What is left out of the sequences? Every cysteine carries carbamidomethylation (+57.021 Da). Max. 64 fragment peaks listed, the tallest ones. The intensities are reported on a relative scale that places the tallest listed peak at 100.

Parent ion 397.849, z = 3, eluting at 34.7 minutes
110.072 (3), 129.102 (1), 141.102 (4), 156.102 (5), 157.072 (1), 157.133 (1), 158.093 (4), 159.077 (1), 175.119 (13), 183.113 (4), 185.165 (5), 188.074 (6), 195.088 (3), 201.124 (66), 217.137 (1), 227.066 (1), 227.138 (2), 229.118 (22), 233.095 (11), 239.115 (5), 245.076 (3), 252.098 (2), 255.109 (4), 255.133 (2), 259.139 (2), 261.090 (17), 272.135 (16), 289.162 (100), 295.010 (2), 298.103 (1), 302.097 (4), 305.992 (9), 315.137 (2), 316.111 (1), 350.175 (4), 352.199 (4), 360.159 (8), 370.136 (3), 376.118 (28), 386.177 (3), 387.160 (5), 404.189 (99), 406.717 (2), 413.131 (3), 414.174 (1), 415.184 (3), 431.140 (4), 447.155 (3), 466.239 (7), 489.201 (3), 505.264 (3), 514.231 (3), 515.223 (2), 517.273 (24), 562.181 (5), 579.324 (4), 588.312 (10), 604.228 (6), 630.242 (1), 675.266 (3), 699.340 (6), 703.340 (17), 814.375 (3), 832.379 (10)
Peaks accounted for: 175.119 is y1 | 289.162 is y2 | 404.189 is y3 | 517.273 is y4 | 259.139 is y4^2+ | 588.312 is y5 | 703.340 is y6 | 832.379 is y7 | 229.118 is b2 | 360.159 is b3 | 489.201 is b4 | 604.228 is b5 | 675.266 is b6 | 158.093 is y1-NH3 | 272.135 is y2-NH3 | 386.177 is y3-H2O | 387.160 is y3-NH3 | 814.375 is y7-H2O | 201.124 is a2 | 227.066 is int ED-H2O | 233.095 is int ME-CO | 245.076 is int ED | 261.090 is int ME | 298.103 is int EDA-H2O | 316.111 is int EDA | 376.118 is int MED | 415.184 is int DAID | 447.155 is int MEDA
Call: DIMEDAIDNR
Probability correct: 0.99
Mods: none; Chemical formula: C47H78N14O20S; Theoretical neutral mass: 1190.5238 Da; Explained intensity: 80%; Bonds covered: 8 of 9; Observed mass: 1190.525 Da; Order not fixed by the main ion series: D1-I2

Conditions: The sample was prepared from Homo sapiens. The digest was prepared with trypsin. Fragmentation by HCD.